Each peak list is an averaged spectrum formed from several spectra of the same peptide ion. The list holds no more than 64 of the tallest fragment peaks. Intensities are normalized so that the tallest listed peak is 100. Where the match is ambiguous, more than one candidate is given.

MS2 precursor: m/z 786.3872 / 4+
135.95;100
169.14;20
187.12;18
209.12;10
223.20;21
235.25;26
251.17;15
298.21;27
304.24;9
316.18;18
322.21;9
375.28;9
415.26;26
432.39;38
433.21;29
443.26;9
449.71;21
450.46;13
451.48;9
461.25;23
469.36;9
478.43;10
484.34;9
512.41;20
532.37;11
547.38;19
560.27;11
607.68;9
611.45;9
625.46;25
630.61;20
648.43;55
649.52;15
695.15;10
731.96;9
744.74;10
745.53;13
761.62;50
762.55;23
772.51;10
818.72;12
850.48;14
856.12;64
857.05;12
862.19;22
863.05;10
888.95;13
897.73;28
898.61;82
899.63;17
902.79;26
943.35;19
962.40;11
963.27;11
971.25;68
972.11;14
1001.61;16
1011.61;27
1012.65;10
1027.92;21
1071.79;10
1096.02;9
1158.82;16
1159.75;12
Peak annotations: 432.39 y4; 547.38 y5; 648.43 y6; 761.62 y7; 898.61 y8; 1011.61 y9; 1158.82 y10; 630.61 y11 2+; 818.72 y14 2+; 862.19 y15 2+; 897.73 y16 2+; 971.25 y17 2+; 1027.92 y18 2+; 856.12 y23 3+; 187.12 b2; 316.18 b3; 169.14 b2-H2O; 298.21 b3-H2O; 461.25 b4-H2O; 649.52 y6 M+1; 762.55 y7 M+1; 899.63 y8 M+1; 1012.65 y9 M+1; 1159.75 y10 M+1
Leading candidate: EGEYVFGVAHIFASFNDTFIHITDLSGR - very strong, 99%
Modified residues: none; Elemental formula: C145H208N36O43; Intensity explained: 53%; Bond coverage: 16 of 27; Stretches of unproven order: E1-G2, Y4-V5, F6-H10, F15-D17, L25-R28

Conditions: Sample from Zea mays. Ions fragmented via HCD. Fragment m/z values are accurate only to about 0.5.